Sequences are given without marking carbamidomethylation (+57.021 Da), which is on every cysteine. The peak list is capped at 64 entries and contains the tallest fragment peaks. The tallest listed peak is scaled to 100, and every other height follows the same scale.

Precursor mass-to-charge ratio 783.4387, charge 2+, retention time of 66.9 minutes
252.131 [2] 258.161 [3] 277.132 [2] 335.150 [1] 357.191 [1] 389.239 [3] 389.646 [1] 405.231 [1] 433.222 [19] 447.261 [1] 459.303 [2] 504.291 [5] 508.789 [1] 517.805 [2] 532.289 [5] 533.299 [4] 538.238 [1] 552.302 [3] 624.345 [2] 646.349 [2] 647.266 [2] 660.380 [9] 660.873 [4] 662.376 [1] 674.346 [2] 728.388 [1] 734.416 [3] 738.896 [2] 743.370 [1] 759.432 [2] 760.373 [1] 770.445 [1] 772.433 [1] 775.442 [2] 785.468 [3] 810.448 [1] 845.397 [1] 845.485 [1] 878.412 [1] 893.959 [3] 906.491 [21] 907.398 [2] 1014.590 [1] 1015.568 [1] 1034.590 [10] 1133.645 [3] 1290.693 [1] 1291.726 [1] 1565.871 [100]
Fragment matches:
* 389.239 = y3
* 552.302 = y4
* 405.231 = y7(2+)
* 906.491 = y8
* 1034.590 = y9
* 517.805 = y9(2+)
* 1133.645 = y10
* 433.222 = b3
* 532.289 = b4
* 660.380 = b5
* 1014.590 = b9
* 508.789 = y9-H2O(2+)
* 1565.871 = p
* 447.261 = internal VAYL
Peptide: VFWVKPSVAYLEK, probability 99%
Molecular formula: C78H116N16O18
Calculated monoisotopic mass: 1564.8654 Da
Error: -1.6 ppm
Intensity explained: 73%
Cleavages seen: 6 of 12
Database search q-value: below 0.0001
Precursor neutral mass: 1564.863 Da

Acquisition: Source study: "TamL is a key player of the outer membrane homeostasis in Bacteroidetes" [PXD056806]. Species sampled: Flavobacterium johnsoniae. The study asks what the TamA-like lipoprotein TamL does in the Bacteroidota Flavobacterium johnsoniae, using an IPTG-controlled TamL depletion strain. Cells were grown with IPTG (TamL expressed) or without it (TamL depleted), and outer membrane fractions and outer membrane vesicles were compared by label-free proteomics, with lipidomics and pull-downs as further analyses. The sample: medium: CYE medium. Proteolytic enzyme: trypsin. Acquisition was done on timsTOF Pro.